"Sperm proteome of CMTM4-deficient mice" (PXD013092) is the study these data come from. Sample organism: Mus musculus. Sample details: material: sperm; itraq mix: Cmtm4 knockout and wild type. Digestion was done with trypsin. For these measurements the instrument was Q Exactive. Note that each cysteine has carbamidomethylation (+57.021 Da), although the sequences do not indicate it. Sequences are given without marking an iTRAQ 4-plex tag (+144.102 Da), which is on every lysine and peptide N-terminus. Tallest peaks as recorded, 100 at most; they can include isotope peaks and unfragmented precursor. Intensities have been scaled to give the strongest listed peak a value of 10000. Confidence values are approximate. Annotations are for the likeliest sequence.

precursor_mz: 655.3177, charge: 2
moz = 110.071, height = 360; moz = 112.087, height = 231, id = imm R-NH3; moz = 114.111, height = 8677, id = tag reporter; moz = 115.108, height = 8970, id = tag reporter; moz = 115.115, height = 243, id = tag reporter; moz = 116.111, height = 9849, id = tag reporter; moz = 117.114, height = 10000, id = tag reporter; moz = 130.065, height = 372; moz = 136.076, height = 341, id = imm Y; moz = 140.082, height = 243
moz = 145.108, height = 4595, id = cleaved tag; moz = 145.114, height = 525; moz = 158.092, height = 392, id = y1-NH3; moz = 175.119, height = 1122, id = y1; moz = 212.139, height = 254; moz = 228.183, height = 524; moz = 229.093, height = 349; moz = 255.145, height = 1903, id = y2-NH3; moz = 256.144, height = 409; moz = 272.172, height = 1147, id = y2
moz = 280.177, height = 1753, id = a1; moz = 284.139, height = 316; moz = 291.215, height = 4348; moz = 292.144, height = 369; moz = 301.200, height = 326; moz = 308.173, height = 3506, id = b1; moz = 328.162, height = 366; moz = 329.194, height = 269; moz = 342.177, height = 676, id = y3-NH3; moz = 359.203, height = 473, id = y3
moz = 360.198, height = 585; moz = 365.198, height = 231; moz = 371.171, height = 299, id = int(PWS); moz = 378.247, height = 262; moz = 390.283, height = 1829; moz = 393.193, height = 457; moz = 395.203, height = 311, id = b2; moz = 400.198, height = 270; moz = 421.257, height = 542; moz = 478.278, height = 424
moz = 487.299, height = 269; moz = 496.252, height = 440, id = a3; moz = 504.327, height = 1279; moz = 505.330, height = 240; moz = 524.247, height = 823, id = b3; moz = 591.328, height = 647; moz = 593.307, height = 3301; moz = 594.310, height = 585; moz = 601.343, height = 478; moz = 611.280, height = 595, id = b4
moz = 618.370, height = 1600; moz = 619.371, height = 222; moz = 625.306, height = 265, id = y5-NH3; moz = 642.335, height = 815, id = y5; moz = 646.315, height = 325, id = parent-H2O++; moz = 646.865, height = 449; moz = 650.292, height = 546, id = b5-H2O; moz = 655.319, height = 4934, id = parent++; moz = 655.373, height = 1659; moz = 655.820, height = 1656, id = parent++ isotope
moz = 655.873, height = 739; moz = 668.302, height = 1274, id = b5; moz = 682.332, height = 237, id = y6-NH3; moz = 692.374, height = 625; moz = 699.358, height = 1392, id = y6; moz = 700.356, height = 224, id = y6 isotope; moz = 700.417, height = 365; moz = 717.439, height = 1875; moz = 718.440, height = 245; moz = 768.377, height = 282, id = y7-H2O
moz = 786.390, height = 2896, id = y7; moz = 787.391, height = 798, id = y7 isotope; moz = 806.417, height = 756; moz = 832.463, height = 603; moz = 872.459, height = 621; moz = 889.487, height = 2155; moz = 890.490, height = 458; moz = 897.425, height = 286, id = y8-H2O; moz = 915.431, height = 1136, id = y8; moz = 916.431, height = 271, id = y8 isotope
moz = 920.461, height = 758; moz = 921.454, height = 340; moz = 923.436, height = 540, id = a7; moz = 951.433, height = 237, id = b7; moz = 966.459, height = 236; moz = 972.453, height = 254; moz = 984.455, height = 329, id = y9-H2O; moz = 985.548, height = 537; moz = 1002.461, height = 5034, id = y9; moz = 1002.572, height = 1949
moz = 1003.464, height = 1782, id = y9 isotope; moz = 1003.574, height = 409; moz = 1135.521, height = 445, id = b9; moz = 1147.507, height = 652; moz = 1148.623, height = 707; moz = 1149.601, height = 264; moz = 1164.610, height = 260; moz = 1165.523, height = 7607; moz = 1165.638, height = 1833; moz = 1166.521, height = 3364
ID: YSESGPWSPR (99%)
Molecular formula: C56[13C]3H84N15[15N]O18
Calculated mass: 1308.6220 Da
Precursor error: -0.9 ppm
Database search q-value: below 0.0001
Taxon: Mus musculus
Observed mass: 1308.621 Da
Order taken from the database: P6-W7